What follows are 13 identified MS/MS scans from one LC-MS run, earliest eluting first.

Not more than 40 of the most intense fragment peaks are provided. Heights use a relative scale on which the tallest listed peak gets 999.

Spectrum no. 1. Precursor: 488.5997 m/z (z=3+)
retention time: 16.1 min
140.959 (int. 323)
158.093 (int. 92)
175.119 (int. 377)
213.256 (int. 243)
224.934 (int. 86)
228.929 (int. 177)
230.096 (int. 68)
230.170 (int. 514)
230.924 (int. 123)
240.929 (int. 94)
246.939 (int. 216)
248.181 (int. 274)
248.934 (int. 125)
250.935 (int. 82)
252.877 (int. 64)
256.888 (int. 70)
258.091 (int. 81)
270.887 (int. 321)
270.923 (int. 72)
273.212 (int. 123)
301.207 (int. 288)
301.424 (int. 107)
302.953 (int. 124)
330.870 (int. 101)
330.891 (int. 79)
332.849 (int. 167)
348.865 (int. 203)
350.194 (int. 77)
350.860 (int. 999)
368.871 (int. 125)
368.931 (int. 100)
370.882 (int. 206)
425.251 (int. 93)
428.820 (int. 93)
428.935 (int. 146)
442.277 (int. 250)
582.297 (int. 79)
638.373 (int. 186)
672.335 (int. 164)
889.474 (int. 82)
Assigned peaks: y1-NH3 (158.093), y1 (175.119), tag ion (230.170), a1 (273.212), b1 (301.207), y4 (442.277), y11 2+ (582.297), y6-NH3 (638.373), b5 (672.335), y9-NH3 (889.474)
Candidate peptides:
* [+229.1629]-APC[+57.0215]GGHGRPGIR: good, 90%
PTMs: a TMT 6/10/11-plex tag on the N-terminus and carbamidomethylation on C3
Elemental formula: C58[13C]4H103N22[15N]O16S
Theoretical neutral mass: 1462.7778 Da
Backbone bonds with an ion: 4 of 11
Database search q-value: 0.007
Protein match: Hyaluronan and proteoglycan link protein 2 (Hapln2, Q9ESM3)
Protein positions: 214-225

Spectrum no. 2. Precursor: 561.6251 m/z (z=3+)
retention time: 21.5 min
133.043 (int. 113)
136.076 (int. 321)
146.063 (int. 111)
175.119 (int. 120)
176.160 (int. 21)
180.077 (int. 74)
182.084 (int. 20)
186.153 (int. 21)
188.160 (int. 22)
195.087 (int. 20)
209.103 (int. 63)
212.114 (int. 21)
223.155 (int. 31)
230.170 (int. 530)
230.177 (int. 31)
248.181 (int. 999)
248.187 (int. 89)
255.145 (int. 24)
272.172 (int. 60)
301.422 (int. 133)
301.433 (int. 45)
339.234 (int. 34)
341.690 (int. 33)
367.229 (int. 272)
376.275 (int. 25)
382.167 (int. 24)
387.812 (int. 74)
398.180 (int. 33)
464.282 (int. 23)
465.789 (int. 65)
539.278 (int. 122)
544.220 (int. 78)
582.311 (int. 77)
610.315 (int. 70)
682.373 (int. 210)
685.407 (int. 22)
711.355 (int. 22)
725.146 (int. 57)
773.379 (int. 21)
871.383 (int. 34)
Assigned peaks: immonium C(cam) (133.043), y1 (175.119), tag ion (230.170), y2-NH3 (255.145), y2 (272.172), a1 (339.234), b4 2+ (341.690), b1 (367.229), y5-NH3 (582.311), b4 (682.373), y6-NH3 (711.355), y7-NH3 (871.383)
Candidate peptides:
* [+229.1629]-HISDIC[+57.0215]ENGRPR: good, 90%
PTMs: a TMT 6/10/11-plex tag on the N-terminus and carbamidomethylation on C6
Elemental formula: C66[13C]4H116N23[15N]O22S
Theoretical neutral mass: 1681.8521 Da
Backbone bonds with an ion: 4 of 11
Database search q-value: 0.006
Protein match: Disintegrin and metalloproteinase domain-containing protein 22 (Adam22, Q9R1V6)
Protein positions: 818-829

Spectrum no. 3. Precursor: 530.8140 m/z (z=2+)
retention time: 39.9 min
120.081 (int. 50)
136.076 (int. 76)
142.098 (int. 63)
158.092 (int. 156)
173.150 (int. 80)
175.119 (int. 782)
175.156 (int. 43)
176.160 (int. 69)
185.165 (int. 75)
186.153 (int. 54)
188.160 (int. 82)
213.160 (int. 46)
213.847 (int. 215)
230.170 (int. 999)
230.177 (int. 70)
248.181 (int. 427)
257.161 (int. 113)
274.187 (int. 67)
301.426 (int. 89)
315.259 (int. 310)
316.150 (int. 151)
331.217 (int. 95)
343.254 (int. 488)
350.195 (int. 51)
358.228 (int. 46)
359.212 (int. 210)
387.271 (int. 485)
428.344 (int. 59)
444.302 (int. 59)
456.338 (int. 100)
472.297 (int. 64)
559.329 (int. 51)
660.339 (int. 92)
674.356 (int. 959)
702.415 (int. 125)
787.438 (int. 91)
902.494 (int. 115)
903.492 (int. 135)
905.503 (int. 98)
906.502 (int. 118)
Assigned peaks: y1-NH3 (158.092), y1 (175.119), internal-IV-CO (185.165), internal-IV (213.160), tag ion (230.170), y2-NH3 (257.161), y2 (274.187), internal-ISD (316.150), a1 (331.217), b1 (359.212), y3 (387.271), a2 (444.302), b2 (472.297), b3 (559.329), b4 (674.356), y6 (702.415), b5 (787.438)
Candidate peptides:
* [+229.1629]-EISDIVR: firm, 99%
PTMs: a TMT 6/10/11-plex tag on the N-terminus
Elemental formula: C43[13C]4H82N11[15N]O15
Theoretical neutral mass: 1059.6127 Da
Backbone bonds with an ion: 6 of 6
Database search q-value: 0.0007
Protein match: Tyrosine-protein kinase ABL1 (Abl1, P00520)
Protein positions: 1116-1122

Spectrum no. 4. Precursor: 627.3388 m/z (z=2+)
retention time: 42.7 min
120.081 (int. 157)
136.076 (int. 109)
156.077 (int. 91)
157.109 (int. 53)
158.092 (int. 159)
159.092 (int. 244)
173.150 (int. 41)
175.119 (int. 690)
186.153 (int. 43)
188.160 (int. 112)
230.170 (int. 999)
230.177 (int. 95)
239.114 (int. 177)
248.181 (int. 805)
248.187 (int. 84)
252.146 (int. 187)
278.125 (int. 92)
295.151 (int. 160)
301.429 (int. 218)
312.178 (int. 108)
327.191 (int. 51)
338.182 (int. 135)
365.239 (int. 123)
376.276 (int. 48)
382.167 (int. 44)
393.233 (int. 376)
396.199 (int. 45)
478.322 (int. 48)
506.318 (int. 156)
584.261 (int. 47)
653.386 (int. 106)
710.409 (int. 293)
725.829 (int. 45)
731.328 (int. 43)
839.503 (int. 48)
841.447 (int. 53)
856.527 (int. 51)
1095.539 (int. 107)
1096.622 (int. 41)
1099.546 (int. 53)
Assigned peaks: immonium F (120.081), immonium Y (136.076), y1-H2O (157.109), y1-NH3 (158.092), y1 (175.119), tag ion (230.170), internal-TH (239.114), y2-NH3 (295.151), y2 (312.178), a1 (365.239), b1 (393.233), y3-NH3 (396.199), a2 (478.322), b2 (506.318), y5-NH3 (584.261), b3 (653.386), b4 (710.409), y6-NH3 (731.328), b5 (841.447)
Candidate peptides:
* [+229.1629]-YIFGMTHR: firm, 99%
PTMs: a TMT 6/10/11-plex tag on the N-terminus
Elemental formula: C55[13C]4H89N14[15N]O13S
Theoretical neutral mass: 1252.6590 Da
Backbone bonds with an ion: 7 of 7
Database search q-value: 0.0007
Protein match: NADH dehydrogenase [ubiquinone] 1 alpha subcomplex subunit 9, mitochondrial (Ndufa9, Q9DC69)
Protein positions: 279-286

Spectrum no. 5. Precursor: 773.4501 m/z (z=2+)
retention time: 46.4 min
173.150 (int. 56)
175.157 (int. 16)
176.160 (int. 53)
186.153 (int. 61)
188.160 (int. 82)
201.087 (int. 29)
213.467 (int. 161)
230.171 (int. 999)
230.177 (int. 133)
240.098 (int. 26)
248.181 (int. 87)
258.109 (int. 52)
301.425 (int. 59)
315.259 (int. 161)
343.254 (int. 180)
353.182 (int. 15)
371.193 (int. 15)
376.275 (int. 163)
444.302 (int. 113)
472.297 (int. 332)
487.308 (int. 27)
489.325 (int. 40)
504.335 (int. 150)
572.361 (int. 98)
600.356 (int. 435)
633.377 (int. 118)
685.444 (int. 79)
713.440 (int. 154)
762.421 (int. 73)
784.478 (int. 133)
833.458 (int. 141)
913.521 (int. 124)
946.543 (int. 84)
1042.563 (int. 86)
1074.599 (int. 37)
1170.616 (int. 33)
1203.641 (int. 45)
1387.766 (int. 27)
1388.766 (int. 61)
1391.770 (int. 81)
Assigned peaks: internal-AE (201.087), tag ion (230.171), internal-EQ-H2O (240.098), internal-EQ (258.109), a1 (315.259), b1 (343.254), internal-EQI-H2O (353.182), internal-EQI (371.193), y1 (376.275), a2 (444.302), b2 (472.297), y2-NH3 (487.308), y2 (504.335), a3 (572.361), b3 (600.356), y3 (633.377), a4 (685.444), b4 (713.440), y4 (762.421), b5 (784.478), y5 (833.458), b6 (913.521), y6 (946.543), b7 (1042.563), y7 (1074.599), b8 (1170.616), y8 (1203.641)
Candidate peptides:
* [+229.1629]-LEQIAEEQK[+229.1629]: firm, 99%
PTMs: a TMT 6/10/11-plex tag on the N-terminus and a TMT 6/10/11-plex tag on K9
Elemental formula: C62[13C]8H118N14[15N]2O22
Theoretical neutral mass: 1544.8816 Da
Backbone bonds with an ion: 8 of 8
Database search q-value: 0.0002
Protein match: RNA-binding protein Raly (Raly, Q64012)
Protein positions: 208-216

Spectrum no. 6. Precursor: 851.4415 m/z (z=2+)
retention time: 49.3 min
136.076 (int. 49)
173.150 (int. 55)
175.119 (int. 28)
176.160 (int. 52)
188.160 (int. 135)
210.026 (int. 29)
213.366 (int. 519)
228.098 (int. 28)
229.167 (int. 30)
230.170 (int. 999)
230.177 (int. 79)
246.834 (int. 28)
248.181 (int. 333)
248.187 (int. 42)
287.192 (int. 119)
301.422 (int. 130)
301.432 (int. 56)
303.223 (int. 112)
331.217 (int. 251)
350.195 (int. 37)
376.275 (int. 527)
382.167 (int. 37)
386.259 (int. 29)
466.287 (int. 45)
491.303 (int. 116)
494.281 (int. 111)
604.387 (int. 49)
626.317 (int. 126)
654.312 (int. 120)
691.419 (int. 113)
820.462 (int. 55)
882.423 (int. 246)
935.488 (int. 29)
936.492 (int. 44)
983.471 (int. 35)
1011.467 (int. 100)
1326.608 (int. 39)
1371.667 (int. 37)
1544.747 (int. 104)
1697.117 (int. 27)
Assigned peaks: immonium Y (136.076), tag ion (230.170), a1 (303.223), b1 (331.217), y1 (376.275), a2 (466.287), y2 (491.303), b2 (494.281), y3 (604.387), a3 (626.317), b3 (654.312), y4 (691.419), y5 (820.462), b5 (882.423), y6 (935.488), a6 (983.471), b6 (1011.467), b9 (1326.608), y9 (1371.667)
Candidate peptides:
* [+229.1629]-TYC[+57.0215]LDESIDK[+229.1629]: firm, 99%
PTMs: a TMT 6/10/11-plex tag on the N-terminus, carbamidomethylation on C3 and a TMT 6/10/11-plex tag on K10
Elemental formula: C68[13C]8H122N14[15N]2O25S
Theoretical neutral mass: 1700.8697 Da
Backbone bonds with an ion: 9 of 9
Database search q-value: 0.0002
Protein match: Sorting nexin-14 (Snx14, Q8BHY8)
Protein positions: 426-435

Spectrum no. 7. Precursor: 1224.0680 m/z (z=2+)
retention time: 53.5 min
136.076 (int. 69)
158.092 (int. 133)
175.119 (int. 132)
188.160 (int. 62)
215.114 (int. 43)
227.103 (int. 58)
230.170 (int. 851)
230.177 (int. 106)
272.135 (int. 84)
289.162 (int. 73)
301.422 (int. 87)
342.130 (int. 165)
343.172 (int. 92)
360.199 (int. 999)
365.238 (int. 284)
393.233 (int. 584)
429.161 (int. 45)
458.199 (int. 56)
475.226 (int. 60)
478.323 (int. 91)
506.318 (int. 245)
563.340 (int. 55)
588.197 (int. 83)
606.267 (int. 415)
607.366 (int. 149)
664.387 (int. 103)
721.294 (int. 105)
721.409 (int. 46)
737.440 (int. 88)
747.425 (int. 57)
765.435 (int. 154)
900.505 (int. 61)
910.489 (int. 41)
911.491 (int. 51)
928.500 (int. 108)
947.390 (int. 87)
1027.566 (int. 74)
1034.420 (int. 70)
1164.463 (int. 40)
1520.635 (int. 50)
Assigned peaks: immonium Y (136.076), y1-NH3 (158.092), y1 (175.119), y2-NH3 (215.114), internal-PE (227.103), tag ion (230.170), y3-NH3 (272.135), y3 (289.162), internal-PED (342.130), y4-NH3 (343.172), y4 (360.199), a1 (365.238), b1 (393.233), internal-SPED (429.161), y5-NH3 (458.199), y5 (475.226), a2 (478.323), b2 (506.318), internal-PEDMD (588.197), y6 (606.267), b3 (607.366), b4 (664.387), y7 (721.294), a5 (737.440), b5-H2O (747.425), b5 (765.435), a6 (900.505), b6-H2O (910.489), b6 (928.500), y9 (947.390), b7 (1027.566), y10 (1034.420)
Candidate peptides:
* [+229.1629]-YLTGTYVQEESPEDMDAGGR: firm, 99%
PTMs: a TMT 6/10/11-plex tag on the N-terminus
Elemental formula: C101[13C]4H160N25[15N]O39S
Theoretical neutral mass: 2446.1161 Da
Backbone bonds with an ion: 15 of 19
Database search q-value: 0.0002
Protein match: Arf-GAP with GTPase, ANK repeat and PH domain-containing protein 1 (Agap1, E9Q3K3)
Protein positions: 339-358

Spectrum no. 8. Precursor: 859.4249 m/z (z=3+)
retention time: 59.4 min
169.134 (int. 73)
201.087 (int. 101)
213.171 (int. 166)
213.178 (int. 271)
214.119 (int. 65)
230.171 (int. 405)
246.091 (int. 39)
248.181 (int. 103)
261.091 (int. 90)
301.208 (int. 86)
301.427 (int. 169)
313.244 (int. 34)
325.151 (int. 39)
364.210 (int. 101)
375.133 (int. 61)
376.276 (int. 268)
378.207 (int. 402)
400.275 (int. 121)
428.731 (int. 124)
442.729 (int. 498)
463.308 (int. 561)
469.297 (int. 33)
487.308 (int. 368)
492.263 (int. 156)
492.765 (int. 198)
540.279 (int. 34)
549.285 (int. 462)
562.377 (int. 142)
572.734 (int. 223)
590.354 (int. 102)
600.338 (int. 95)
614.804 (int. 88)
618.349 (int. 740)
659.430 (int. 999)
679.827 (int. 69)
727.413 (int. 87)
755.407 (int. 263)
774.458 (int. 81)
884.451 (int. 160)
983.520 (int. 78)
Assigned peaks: internal-AE (201.087), internal-VN (214.119), tag ion (230.171), internal-NM (246.091), internal-ME (261.091), b1 (301.208), internal-NME (375.133), y1 (376.276), b5 2+ (378.207), b2 (400.275), b6 2+ (442.729), y2 (463.308), b3-H2O (469.297), b3 (487.308), b7 2+ (492.263), b8-H2O 2+ (540.279), b8 2+ (549.285), y3 (562.377), a4 (590.354), b4-H2O (600.338), b9 2+ (614.804), b4 (618.349), y4 (659.430), a5 (727.413), b5 (755.407), y5 (774.458), b6 (884.451), b7 (983.520)
Candidate peptides:
* [+229.1629]-AVSMHEVNMEMAENDPVSK[+229.1629]: firm, 99%
PTMs: a TMT 6/10/11-plex tag on the N-terminus and a TMT 6/10/11-plex tag on K19
Elemental formula: C102[13C]8H180N26[15N]2O36S3
Theoretical neutral mass: 2575.2486 Da
Backbone bonds with an ion: 14 of 18
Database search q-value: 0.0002

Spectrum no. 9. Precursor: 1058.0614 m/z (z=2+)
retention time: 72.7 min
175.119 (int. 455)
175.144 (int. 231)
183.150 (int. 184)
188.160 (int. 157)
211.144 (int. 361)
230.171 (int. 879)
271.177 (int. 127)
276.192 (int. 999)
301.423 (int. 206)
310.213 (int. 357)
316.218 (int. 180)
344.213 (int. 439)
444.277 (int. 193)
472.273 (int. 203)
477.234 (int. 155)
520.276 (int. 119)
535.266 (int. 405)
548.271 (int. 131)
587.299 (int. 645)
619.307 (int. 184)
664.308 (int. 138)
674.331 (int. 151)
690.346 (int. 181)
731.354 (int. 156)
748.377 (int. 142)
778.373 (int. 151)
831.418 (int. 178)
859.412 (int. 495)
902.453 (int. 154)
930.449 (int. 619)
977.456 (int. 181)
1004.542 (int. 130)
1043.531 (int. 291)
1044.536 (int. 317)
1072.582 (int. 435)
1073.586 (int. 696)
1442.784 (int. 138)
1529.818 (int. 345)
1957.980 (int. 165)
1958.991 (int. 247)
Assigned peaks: y1 (175.119), internal-IP-CO (183.150), internal-IP (211.144), tag ion (230.171), y2-NH3 (271.177), internal-PLV (310.213), a1 (316.218), b1 (344.213), a2 (444.277), b2 (472.273), y4 (535.266), b3 (587.299), y5 (664.308), b4 (674.331), b5 (731.354), a6 (831.418), b6 (859.412), a7 (902.453), b7 (930.449), b8 (1043.531), b8 M+1 (1044.536), y9 (1072.582)
Candidate peptides:
* [+229.1629]-NQDSGQAIPLVVESC[+57.0215]IR: firm, 99%
PTMs: a TMT 6/10/11-plex tag on the N-terminus and carbamidomethylation on C15
Elemental formula: C86[13C]4H152N25[15N]O30S
Theoretical neutral mass: 2114.0993 Da
Backbone bonds with an ion: 11 of 16
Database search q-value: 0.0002
Protein match: SLIT-ROBO Rho GTPase activating protein 3 (Srgap3, E9QN14)
Protein positions: 488-504

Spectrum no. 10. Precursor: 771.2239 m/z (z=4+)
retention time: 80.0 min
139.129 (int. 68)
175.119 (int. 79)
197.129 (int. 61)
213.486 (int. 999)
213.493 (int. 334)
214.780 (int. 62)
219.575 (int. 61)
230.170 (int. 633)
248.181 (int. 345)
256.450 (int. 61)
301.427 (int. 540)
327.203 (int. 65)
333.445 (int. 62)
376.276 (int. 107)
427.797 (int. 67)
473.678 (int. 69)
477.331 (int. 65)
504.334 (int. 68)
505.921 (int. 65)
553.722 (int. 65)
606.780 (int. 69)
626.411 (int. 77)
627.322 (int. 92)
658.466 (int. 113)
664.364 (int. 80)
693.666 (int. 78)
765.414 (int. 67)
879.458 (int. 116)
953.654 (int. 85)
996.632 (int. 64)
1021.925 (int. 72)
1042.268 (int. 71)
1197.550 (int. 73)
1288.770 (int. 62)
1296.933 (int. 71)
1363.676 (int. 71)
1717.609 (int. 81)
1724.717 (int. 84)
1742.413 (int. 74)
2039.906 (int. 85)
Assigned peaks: tag ion (230.170), y1 (376.276), b4 2+ (427.797), b5 2+ (477.331), y2 (504.334), b11 3+ (626.411), b2 (658.466), y3 (664.364), y4 (765.414), y5 (879.458), b5 (953.654)
Candidate peptides:
* [+229.1629]-AK[+229.1629]PVVPNK[+229.1629]IEINVLNTC[+57.0215]QK[+229.1629]: firm, 99%
PTMs: a TMT 6/10/11-plex tag on the N-terminus, a TMT 6/10/11-plex tag on K2, a TMT 6/10/11-plex tag on K8, carbamidomethylation on C17 and a TMT 6/10/11-plex tag on K19
Elemental formula: C127[13C]16H245N31[15N]4O36S
Theoretical neutral mass: 3080.8555 Da
Backbone bonds with an ion: 9 of 18
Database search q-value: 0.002
Protein match: MAP7 domain-containing protein 2 (Map7d2, A2AG50)
Protein positions: 628-646

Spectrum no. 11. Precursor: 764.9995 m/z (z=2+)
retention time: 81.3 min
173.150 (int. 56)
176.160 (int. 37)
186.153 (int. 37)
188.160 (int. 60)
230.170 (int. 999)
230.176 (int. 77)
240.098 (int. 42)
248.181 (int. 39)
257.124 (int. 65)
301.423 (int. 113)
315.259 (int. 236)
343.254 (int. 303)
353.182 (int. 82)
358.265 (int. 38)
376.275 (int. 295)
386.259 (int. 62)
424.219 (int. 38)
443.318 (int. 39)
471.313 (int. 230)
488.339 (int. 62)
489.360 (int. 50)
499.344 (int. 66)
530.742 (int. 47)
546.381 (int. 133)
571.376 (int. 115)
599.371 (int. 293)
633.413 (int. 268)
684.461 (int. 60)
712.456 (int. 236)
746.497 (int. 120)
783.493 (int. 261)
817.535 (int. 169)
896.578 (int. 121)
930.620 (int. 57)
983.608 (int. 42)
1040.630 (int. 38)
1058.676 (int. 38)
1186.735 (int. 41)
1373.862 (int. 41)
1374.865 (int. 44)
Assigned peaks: tag ion (230.170), internal-QQ (257.124), a1 (315.259), b1 (343.254), y1-H2O (358.265), y1 (376.275), a2 (443.318), b2 (471.313), y2 (489.360), y3 (546.381), a3 (571.376), b3 (599.371), y4 (633.413), a4 (684.461), b4 (712.456), y5 (746.497), b5 (783.493), y6 (817.535), b6 (896.578), y7 (930.620), b7 (983.608), b8 (1040.630), y8 (1058.676), y9 (1186.735)
Candidate peptides:
* [+229.1629]-IQQLAISGLK[+229.1629]: firm, 99%
PTMs: a TMT 6/10/11-plex tag on the N-terminus and a TMT 6/10/11-plex tag on K10
Elemental formula: C64[13C]8H127N15[15N]2O18
Theoretical neutral mass: 1527.9754 Da
Backbone bonds with an ion: 9 of 9
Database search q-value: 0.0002

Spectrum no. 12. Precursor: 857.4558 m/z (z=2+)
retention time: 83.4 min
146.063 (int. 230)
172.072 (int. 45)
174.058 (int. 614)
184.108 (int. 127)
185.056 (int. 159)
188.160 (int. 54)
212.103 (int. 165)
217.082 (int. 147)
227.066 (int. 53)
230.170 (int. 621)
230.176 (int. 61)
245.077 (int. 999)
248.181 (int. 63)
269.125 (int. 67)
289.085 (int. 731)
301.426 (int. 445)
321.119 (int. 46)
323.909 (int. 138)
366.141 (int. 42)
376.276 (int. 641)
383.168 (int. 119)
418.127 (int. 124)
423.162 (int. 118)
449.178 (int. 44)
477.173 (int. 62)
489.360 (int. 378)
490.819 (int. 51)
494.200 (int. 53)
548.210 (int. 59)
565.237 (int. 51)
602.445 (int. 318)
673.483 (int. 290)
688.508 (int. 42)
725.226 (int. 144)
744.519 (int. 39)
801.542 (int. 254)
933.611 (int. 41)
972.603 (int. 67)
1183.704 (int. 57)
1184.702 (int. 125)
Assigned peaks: a1 (146.063), internal-NG (172.072), b1 (174.058), internal-PN-CO (184.108), internal-PN (212.103), internal-DE-CO (217.082), internal-DE-H2O (227.066), tag ion (230.170), internal-DE (245.077), internal-PNG (269.125), b2 (289.085), y1 (376.276), internal-PNGN (383.168), b3 (418.127), y2 (489.360), y3 (602.445), y4 (673.483), y5 (744.519), y6 (801.542), y8 (972.603), y10 (1183.704)
Candidate peptides:
* [+42.0106]-MDELPNGNGAALLK[+229.1629]: firm, 99%
PTMs: acetylation on the N-terminus and a TMT 6/10/11-plex tag on K14
Elemental formula: C71[13C]4H125N18[15N]O24S
Theoretical neutral mass: 1712.8970 Da
Backbone bonds with an ion: 11 of 13
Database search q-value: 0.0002
Protein match: Ribosomal oxygenase 1 (Riox1, Q9JJF3)
Protein positions: 1-14

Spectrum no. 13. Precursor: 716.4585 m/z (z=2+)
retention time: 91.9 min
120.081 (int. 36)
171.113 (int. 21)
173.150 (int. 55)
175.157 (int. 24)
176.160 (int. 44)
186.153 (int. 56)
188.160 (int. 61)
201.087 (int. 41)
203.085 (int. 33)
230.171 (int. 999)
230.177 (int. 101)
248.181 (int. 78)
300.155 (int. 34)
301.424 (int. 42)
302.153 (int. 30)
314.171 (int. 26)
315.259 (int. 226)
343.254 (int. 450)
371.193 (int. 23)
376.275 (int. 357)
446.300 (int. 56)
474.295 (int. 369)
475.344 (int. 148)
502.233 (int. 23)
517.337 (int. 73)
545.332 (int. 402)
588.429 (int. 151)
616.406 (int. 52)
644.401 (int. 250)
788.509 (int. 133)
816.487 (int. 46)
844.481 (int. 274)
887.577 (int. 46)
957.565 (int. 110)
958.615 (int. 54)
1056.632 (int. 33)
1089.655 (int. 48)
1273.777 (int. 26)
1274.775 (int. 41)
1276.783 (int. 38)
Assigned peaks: internal-AV (171.113), internal-AE (201.087), internal-MA (203.085), tag ion (230.171), internal-VAE (300.155), internal-MAV (302.153), internal-AEL (314.171), a1 (315.259), b1 (343.254), internal-AVAE (371.193), y1 (376.275), a2 (446.300), b2 (474.295), y2 (475.344), a3 (517.337), b3 (545.332), y3 (588.429), a4 (616.406), b4 (644.401), y5 (788.509), a6 (816.487), b6 (844.481), y6 (887.577), b7 (957.565), y7 (958.615), b8 (1056.632), y8 (1089.655)
Candidate peptides:
* [+229.1629]-LMAVAELVK[+229.1629]: firm, 99%
PTMs: a TMT 6/10/11-plex tag on the N-terminus and a TMT 6/10/11-plex tag on K9
Elemental formula: C60[13C]8H120N12[15N]2O16S
Theoretical neutral mass: 1430.8937 Da
Backbone bonds with an ion: 7 of 8
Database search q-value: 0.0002
Protein match: CWF19-like protein 1 (Cwf19l1, Q8CI33)
Protein positions: 248-256

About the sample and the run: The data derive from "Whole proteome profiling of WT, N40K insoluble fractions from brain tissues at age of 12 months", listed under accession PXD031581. The sample was sourced from Mus musculus. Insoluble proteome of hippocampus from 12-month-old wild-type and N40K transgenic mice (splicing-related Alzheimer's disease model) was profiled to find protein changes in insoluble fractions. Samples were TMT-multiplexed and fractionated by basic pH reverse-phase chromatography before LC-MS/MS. Recorded for this sample: run type: fraction series; material: hippocampus; time: 12 months of age; extract: RIPA-insoluble fraction (8 M urea, 2% SDS); tmt mix: wild type and N40K transgenic; fraction: 35. Enzyme: trypsin. Instrument used: Q Exactive HF. Fragmentation used: HCD.